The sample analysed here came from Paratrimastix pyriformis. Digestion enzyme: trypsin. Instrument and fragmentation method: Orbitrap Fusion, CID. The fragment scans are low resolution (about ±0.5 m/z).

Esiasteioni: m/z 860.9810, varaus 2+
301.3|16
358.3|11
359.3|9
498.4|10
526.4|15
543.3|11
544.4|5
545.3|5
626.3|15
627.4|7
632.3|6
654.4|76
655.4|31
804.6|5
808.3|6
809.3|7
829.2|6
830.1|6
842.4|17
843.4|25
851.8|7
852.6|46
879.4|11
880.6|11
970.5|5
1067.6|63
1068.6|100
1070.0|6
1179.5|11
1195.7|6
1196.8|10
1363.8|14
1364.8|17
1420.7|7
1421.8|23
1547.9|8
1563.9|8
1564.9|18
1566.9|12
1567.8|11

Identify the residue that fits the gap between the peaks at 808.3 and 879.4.
Delta = 71.1; match: alanine (A) (residue mass 71.0).

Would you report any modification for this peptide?
Yes, it is modified: a TMT 6/10/11-plex tag on the N-terminus.

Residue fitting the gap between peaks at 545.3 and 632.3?
The interval measures 87.0 and matches serine (S), residue mass 87.0.

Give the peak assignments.
359.3 [y3 +ALR] | 545.3 [y5 +GE] | 632.3 [y6 +S] | 842.4 [y8 +PL] | 970.5 [y10 +GA] | 1067.6 [y11 +P] | 1195.7 [y12 +Q] | 1363.8 [y14 +PA] | 1420.7 [y15 +G] | 301.3 [b1 +(tmt)-A] | 358.3 [b2 +G] | 526.4 [b4 +PA] | 654.4 [b5 +Q] | 808.3 [b7 +PG] | 879.4 [b8 +A] | 498.4 [a4] | 626.3 [a5] | 655.4 [b5 iso1]

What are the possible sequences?
(tmt)-AGPAQPGAPLSGEALR
How sure: very high
Close rivals: none

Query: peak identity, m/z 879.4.
m/z 879.4 is due to b8, that is, the first 8 residues (AGPAQPGA), charge 1+.